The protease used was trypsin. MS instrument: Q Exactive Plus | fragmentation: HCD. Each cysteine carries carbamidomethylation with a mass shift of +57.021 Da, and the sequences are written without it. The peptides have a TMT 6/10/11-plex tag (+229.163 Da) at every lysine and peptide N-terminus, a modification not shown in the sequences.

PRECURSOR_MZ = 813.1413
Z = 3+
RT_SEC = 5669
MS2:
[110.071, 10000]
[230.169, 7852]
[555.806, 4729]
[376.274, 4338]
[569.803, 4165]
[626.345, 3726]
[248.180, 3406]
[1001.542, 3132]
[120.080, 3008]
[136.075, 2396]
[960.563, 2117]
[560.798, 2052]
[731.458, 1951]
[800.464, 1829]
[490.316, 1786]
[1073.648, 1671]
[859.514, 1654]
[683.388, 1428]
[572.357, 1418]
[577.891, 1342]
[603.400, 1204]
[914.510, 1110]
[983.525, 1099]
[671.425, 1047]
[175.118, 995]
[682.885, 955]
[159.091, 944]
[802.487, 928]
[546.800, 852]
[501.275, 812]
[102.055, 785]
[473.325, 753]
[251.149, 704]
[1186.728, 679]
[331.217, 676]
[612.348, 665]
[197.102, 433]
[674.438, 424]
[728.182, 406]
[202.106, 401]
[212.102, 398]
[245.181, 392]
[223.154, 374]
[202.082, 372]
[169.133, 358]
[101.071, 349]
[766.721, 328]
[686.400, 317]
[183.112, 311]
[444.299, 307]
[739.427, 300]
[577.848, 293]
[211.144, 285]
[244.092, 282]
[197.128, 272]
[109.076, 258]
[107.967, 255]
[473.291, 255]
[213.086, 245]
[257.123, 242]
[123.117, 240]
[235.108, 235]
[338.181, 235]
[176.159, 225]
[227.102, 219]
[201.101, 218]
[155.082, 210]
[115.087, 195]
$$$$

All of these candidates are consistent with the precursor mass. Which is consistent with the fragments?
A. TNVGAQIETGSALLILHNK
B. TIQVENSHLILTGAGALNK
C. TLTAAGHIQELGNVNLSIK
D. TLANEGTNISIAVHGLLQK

TIQVENSHLILTGAGALNK, listed as B.

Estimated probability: 0.99
Peak annotations: 101.071 imm. Q, 102.055 imm. E, 110.071 imm. H, 202.082 internal-NS, 223.154 internal-HL-CO, 230.169 tag ion, 244.092 internal-EN, 251.149 internal-HL, 257.123 internal-GAGA, 331.217 b1, 338.181 internal-SHL, 376.274 y1, 444.299 b2, 473.291 y2-NH3, 490.316 y2, 560.798 b8-H2O++, 569.803 b8++, 572.357 b3, 603.400 y3, 626.345 b9++, 671.425 b4, 674.438 y4, 682.885 b10++, 683.388 b10++ iso1, 731.458 y5, 739.427 b11++, 800.464 b5, 802.487 y6, 859.514 y7, 914.510 b6, 960.563 y8, 983.525 b7-H2O, 1001.542 b7, 1073.648 y9, 1186.728 y10